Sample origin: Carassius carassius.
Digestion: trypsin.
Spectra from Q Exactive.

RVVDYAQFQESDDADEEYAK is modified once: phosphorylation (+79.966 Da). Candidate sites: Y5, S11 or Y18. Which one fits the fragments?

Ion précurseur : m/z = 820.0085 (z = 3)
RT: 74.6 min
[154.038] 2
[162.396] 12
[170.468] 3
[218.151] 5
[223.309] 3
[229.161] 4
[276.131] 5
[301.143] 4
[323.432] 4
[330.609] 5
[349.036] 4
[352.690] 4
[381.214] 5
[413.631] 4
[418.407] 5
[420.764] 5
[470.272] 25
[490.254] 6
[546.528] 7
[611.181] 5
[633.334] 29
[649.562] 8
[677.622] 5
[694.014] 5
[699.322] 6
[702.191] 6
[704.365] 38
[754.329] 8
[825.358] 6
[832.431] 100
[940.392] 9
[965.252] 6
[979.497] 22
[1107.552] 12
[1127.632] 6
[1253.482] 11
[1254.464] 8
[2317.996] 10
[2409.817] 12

A fit to b5 at 633.334, b6 at 704.365 and b7 at 832.431 is obtained with S11 and not with Y5. On the basis of y6 at 754.329, y7 at 825.358 and y8 at 940.392, the site that fits is S11, not Y18. S11 is the site: RVVDYAQFQES[Phospho]DDADEEYAK.

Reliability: 0.99
Fragment assignments:
832.431 → b7
704.365 → b6
633.334 → b5
470.272 → b4
979.497 → b8
1107.552 → b9
1253.482 → y11-98
940.392 → y8
754.329 → y6
825.358 → y7
490.254 → b8^2+
381.214 → y3
218.151 → y2
352.690 → b6^2+